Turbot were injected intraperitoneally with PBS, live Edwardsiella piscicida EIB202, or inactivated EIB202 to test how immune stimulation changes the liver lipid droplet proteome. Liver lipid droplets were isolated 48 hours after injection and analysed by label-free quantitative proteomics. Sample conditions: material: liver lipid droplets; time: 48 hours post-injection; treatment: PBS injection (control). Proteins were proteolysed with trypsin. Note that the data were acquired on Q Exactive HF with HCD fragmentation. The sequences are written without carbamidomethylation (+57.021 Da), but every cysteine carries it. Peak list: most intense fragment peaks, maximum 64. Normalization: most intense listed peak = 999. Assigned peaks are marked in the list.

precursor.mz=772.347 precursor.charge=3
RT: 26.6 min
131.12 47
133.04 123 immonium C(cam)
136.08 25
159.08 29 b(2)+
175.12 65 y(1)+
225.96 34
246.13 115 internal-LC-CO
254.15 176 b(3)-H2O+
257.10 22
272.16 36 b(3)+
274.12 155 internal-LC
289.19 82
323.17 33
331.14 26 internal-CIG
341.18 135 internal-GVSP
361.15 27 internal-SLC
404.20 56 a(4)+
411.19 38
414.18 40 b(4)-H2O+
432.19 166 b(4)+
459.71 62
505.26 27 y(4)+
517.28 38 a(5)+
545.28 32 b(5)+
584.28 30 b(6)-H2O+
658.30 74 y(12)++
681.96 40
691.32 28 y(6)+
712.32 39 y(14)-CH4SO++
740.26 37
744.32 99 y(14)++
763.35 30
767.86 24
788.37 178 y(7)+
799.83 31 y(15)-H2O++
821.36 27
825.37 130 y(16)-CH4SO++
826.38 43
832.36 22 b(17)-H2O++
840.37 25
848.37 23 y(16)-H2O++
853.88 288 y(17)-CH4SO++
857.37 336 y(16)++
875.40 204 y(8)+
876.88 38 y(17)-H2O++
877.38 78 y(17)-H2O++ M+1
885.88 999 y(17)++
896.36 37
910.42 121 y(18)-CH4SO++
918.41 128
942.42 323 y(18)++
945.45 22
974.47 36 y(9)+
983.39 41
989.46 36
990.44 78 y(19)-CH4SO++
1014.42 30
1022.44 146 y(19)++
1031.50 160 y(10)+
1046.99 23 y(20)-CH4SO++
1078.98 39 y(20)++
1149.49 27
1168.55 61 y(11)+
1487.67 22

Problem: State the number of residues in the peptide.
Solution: It contains 22 residues.

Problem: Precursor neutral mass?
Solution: In daltons, 2314.019, from (m/z − 1.00728) × 3.

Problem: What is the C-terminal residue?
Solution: The residue is arginine (R).

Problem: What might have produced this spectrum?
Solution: ASLCIGPEGDM(+15.99)HGVSPGECAVR
Est. probability: 99%
Other candidates: nothing close

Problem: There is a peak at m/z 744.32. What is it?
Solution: At m/z 744.32: y(14)++, corresponding to the last 14 residues (GDMHGVSPGECAVR), charge 2+.

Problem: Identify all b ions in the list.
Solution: b2, b3, b4 and b5.

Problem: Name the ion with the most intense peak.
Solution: m/z 885.88: y(17)++, the last 17 residues (GPEGDMHGVSPGECAVR), charge 2+.